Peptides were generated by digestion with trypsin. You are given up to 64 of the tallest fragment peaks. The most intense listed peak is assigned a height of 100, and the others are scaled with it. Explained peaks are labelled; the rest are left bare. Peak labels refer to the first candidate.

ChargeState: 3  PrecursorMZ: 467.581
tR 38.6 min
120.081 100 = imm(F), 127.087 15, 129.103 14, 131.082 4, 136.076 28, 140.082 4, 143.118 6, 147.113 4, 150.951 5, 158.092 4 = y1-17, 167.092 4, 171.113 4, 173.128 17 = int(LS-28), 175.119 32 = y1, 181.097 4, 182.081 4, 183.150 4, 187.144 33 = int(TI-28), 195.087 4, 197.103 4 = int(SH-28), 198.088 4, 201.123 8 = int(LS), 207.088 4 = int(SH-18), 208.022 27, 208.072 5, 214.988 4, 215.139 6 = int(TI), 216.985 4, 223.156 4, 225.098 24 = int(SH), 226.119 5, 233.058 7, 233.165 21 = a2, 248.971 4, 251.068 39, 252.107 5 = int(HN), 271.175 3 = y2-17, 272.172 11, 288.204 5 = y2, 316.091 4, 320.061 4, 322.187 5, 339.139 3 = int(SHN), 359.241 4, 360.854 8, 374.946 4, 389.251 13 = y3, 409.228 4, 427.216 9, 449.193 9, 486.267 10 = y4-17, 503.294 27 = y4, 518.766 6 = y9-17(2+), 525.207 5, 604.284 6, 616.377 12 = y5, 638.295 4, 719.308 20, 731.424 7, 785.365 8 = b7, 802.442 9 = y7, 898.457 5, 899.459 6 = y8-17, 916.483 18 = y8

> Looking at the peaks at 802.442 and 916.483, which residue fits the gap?
Observed difference: 114.041. Matching residue: asparagine (N). Residue mass: 114.043.

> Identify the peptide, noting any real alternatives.
  FLSHNGEINTIR (confidence 99%)